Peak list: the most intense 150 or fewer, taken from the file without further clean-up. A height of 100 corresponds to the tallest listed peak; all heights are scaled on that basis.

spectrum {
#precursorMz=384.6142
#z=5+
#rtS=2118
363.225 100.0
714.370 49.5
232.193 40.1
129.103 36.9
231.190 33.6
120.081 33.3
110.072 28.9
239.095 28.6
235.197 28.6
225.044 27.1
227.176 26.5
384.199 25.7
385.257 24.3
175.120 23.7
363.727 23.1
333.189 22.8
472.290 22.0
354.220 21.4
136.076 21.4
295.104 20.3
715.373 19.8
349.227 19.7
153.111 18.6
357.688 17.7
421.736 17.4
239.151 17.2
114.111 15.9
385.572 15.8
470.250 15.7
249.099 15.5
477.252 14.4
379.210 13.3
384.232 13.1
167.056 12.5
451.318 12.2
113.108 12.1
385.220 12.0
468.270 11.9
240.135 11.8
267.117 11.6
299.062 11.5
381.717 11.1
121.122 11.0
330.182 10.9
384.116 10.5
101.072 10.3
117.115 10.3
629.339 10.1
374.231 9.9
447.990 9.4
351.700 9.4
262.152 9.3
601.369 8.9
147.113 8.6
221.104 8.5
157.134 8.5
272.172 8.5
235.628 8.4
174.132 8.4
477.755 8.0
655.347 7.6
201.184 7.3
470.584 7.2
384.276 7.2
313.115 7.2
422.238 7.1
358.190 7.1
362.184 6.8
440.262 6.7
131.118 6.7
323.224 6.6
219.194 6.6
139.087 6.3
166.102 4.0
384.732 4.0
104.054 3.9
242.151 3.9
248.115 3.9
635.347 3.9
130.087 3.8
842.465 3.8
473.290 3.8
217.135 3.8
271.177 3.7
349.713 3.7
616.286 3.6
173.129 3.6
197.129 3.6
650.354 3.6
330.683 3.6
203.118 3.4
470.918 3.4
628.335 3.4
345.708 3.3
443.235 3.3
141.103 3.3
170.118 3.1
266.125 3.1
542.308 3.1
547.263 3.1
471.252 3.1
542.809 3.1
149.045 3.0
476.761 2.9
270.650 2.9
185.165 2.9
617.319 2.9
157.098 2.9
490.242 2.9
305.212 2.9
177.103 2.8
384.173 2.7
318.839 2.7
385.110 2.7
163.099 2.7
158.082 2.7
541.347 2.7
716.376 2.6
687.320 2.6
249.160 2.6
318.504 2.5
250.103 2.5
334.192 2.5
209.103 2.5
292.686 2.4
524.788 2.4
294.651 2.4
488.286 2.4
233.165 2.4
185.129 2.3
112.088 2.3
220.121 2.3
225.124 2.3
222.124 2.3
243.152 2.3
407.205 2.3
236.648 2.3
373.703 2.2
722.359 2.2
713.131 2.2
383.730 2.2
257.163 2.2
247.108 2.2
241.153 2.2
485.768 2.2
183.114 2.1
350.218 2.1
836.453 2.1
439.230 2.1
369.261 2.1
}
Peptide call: LQHLQGSALQKPFHASR isolated at M+1
ID confidence: 90%
Modified residues: none
Molecular formula: C85H136N28O23
Cleavages seen: 11 of 16
Organism: Homo sapiens
Observed mass: 1918.035 Da (M+1 peak)
Ions assigned:
mz,ion
175.12,y1
262.15,y2
333.19,y3
470.25,y4
235.63,y4^2+
617.32,y5
714.37,y6
357.69,y6^2+
842.47,y7
421.74,y7^2+
485.77,y8^2+
542.31,y9^2+
242.15,b2
379.21,b3
476.76,y8-H2O^2+
477.25,y8-NH3^2+
225.12,b2-NH3
362.18,b3-NH3
330.18,b6-H2O^2+
373.70,b7-H2O^2+
101.07,immonium Q
110.07,immonium H
112.09,immonium R-NH3
120.08,immonium F
330.68,b6-H2O^2+ 13C
334.19,y3 13C
358.19,y6^2+ 13C
422.24,y7^2+ 13C
471.25,y4 13C
477.76,y8-NH3^2+ 13C
542.81,y9^2+ 13C
715.37,y6 13C
716.38,y6 13C2

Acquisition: Material from Homo sapiens was analysed. Triton X-100/TBS protein extraction, ProteoMiner low-abundance protein enrichment, tryptic digestion, peptide fractionation; LC-MS/MS on Q Exactive HF with PRM verification. Sample details: material: kidney tissue; method: LC-MS/MS, Q Exactive HF. The proteins underwent trypsin digestion. The peptide ions were fragmented by HCD.